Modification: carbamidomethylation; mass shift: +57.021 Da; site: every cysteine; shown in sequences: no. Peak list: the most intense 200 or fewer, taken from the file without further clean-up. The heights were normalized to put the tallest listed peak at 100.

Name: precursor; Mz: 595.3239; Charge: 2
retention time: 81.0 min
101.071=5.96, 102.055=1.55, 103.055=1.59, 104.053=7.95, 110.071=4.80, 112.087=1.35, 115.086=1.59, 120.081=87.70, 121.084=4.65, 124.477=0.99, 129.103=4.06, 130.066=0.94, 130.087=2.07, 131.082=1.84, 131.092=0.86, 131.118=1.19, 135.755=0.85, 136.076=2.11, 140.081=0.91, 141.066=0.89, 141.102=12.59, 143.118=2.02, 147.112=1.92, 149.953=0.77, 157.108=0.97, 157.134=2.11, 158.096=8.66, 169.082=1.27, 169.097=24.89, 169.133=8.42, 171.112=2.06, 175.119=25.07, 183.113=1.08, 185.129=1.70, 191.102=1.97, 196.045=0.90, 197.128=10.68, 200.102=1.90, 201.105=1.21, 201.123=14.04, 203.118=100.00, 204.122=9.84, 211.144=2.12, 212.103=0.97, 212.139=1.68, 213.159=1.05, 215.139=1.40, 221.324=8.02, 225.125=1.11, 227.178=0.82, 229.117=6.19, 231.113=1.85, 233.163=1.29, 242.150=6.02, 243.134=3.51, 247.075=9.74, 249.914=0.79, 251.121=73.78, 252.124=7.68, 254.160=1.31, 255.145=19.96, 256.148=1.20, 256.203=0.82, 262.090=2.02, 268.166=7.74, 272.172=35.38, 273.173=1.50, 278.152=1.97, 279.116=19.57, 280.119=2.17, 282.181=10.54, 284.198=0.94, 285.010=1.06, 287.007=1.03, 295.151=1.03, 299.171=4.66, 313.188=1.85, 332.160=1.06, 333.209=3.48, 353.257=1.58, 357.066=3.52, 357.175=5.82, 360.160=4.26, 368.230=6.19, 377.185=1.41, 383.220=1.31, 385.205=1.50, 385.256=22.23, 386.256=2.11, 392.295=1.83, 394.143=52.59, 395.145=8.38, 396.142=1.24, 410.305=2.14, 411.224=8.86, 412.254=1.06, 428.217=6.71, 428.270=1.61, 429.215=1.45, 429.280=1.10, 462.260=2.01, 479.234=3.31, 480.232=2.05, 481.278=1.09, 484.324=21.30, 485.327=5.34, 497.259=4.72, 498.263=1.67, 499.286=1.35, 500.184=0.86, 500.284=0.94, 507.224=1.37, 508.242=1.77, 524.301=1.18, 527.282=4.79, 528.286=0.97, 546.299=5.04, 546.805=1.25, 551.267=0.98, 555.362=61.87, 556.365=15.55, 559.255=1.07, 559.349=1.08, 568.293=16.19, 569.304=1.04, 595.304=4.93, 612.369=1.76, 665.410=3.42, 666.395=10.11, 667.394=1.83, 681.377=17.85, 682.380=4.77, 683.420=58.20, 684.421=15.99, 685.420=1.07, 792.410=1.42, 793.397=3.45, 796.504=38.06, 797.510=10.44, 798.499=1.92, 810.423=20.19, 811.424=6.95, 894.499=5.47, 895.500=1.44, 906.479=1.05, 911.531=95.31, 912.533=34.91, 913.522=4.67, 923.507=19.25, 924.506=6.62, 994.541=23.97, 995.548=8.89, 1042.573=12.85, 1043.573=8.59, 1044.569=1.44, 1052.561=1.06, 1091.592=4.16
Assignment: FMDLQAVLPR, high
Mods: none; Molecular formula: C54H88N14O14S; Precursor error: +0.6 ppm; Backbone bonds with an ion: 9 of 9; Protein match: Sigma intracellular receptor 2 (TMEM97, Q5BJF2); Position in protein: 27-36; Taxon: Homo sapiens; Residues whose order the peaks leave open: none
Assigned peaks: 101.07 imm Q; 104.05 imm M; 112.09 imm R-NH3; 120.08 imm F; 121.08 imm F+i; 143.12 int AV-CO; 157.11 y1-H2O; 171.11 int AV; 175.12 y1; 200.10 int QA; 201.12 int DL-CO; 211.14 int LP; 213.16 int VL; 229.12 int DL; 242.15 int LQ; 247.08 int MD; 251.12 a2; 252.12 a2+i; 254.16 y2-H2O; 255.15 y2-NH3; 256.15 y2-NH3+i; 272.17 y2; 273.17 y2+i; 279.12 b2; 280.12 b2+i; 284.20 int AVL; 299.17 int QAV; 313.19 int LQA; 357.18 int DLQ; 360.16 int MDL; 368.23 y3-NH3; 385.26 y3; 386.26 y3+i; 394.14 b3; 395.15 b3+i; 412.25 int LQAV; 428.22 int DLQA; 479.23 a4; 484.32 y4; 485.33 y4+i; 507.22 b4; 555.36 y5; 556.37 y5+i; 666.40 y6-NH3; 667.39 y6-NH3+i; 683.42 y6; 684.42 y6+i; 685.42 y6+2i; 796.50 y7; 797.51 y7+i; 894.50 y8-NH3; 895.50 y8-NH3+i; 911.53 y8; 912.53 y8+i; 1042.57 y9; 1043.57 y9+i; 1044.57 y9+2i

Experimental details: Sample from Homo sapiens. Experimental condition: material: liver tissue; method: LC-MS/MS, Q Exactive HF. The fragments were produced by HCD.